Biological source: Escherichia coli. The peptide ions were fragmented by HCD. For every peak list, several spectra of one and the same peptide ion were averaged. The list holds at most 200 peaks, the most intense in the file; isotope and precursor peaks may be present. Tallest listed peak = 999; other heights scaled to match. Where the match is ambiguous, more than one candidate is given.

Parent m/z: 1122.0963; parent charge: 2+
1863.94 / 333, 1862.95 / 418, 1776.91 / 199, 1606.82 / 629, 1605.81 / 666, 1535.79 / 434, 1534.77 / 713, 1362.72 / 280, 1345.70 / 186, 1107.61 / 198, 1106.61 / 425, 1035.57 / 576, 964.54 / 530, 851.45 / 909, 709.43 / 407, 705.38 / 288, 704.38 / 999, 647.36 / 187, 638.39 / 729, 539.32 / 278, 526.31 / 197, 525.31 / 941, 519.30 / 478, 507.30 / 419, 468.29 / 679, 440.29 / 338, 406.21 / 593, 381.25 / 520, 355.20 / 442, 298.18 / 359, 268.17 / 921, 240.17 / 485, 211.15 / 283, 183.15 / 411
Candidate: [Carbamidomethyl]-IPISGIAGDQQAALFGQLCVK[Carbamidomethyl]
Confidence: 99%
Intensity explained: 99%; From protein: Glycerol kinase (glpK, P0A6F3); Location: 238-258; Taxon: Escherichia coli; Residues the ladder does not order: I1-P2, G8-D9, C19-K21
Identified fragments: 406.21: y3, 519.30: y4, 647.36: y5, 704.38: y6, 851.45: y7, 964.54: y8, 1035.57: y9, 1106.61: y10, 1362.72: y12, 1534.77: y14, 1605.81: y15, 1862.95: y18, 268.17: b2, 381.25: b3, 468.29: b4, 525.31: b5, 638.39: b6, 709.43: b7, 1345.70: y12-NH3, 507.30: b5-H2O, 240.17: a2, 440.29: a4, 183.15: int. PI-CO, 211.15: int. PI, 298.18: int. PIS, 355.20: int. PISG, 539.32: int. PISGIA, 526.31: b5 13C, 705.38: y6 13C, 1107.61: y10 13C, 1535.79: y14 13C, 1606.82: y15 13C, 1863.94: y18 13C